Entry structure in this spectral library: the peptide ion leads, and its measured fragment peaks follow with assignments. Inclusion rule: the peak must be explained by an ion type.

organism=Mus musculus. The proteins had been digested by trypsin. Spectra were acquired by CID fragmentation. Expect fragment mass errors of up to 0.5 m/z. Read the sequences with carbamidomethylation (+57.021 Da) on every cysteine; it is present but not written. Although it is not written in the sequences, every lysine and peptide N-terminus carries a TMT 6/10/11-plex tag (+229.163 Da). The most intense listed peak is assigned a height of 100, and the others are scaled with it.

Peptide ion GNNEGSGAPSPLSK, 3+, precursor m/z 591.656
337.38 20 y4++
376.24 6 y1
377.20 1 y1 isotope
414.23 11 b7-H2O++
423.24 13 b7++
429.36 100 y6++
449.81 2 b8-H2O++
458.80 64 b8++
463.20 8 y2
464.33 3 y2 isotope
493.32 3 y8++
507.29 2 b9++
550.74 16 b10++
585.69 36 p-H2O+++
655.84 10 b12++
673.20 11 y4
674.13 3 y4 isotope
699.06 4 b13++
845.19 2 b7
846.04 1 b7 isotope
857.32 27 y6
858.28 13 y6 isotope
916.20 37 b8
917.25 19 b8 isotope
1100.34 4 b10
1101.38 3 b10 isotope
ID confidence: confident

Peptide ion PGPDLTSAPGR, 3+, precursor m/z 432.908
244.16 3 y5++
294.68 7 y6++
329.16 17 y3
355.13 6 b5++
400.14 9 y4
401.04 1 y4 isotope
405.95 41 b6++
426.89 100 p-H2O+++
440.23 12 b7-H2O++
475.79 24 b8-H2O++
484.78 11 b8++
487.06 16 y5
487.99 3 y5 isotope
587.96 3 y6
596.28 3 b4
709.21 5 b5
ID confidence: confident

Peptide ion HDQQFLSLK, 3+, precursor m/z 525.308
345.42 3 y4++
369.86 21 b4++
376.36 49 y1
377.42 3 y1 isotope
443.35 85 b5++
489.46 25 y2
490.47 7 y2 isotope
499.88 100 b6++
519.40 41 p-H2O+++
534.33 43 b7-H2O++
543.45 33 b7++
558.48 2 y3-H2O
576.39 68 y3
577.32 12 y3 isotope
590.92 53 b8-H2O++
592.35 3 b3-H2O
599.93 10 b8++
610.27 3 b3
689.43 19 y4
690.54 3 y4 isotope
738.27 5 b4
836.46 4 y5
885.39 4 b5
ID confidence: confident